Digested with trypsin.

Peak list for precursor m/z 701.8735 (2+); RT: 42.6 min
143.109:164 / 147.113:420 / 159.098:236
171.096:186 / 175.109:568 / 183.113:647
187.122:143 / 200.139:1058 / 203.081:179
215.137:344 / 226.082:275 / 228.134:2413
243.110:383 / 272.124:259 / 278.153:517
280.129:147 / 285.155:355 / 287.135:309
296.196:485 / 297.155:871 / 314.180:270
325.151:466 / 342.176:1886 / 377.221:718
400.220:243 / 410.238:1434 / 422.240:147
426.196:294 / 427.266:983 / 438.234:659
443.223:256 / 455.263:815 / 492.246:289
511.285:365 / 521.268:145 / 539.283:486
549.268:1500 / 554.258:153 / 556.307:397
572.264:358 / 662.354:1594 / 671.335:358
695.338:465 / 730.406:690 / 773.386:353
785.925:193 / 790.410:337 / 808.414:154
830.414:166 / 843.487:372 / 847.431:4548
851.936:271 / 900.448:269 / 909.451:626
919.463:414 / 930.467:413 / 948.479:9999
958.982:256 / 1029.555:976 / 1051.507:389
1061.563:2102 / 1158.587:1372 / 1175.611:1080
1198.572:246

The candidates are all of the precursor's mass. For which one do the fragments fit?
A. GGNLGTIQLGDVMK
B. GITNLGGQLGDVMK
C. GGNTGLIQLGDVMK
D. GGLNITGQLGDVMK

D; GGLNITGQLGDVMK. b and y ions with a match: 9 for A, 9 for B, 7 for C and 15 for D.

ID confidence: confident, 99%
Fragment matches: 147.113: y1+, 200.139: a3+, 215.137: int IT, 228.134: b3+, 272.124: int GDV, 278.153: y2+, 285.155: int GLN, 287.135: int TGQ, 314.180: a4+, 325.151: b4-NH3+, 342.176: b4+, 377.221: y3+, 400.220: int ITGQ, 427.266: a5+, 438.234: b5-NH3+, 455.263: b5+, 492.246: y4+, 539.283: b6-NH3+, 549.268: y5+, 556.307: b6+, 662.354: y6+, 773.386: y7-NH3+, 790.410: y7+, 830.414: y8-NH3+, 847.431: y8+, 930.467: y9-H2O+, 948.479: y9+, 1061.563: y10+, 1158.587: y11-NH3+, 1175.611: y11+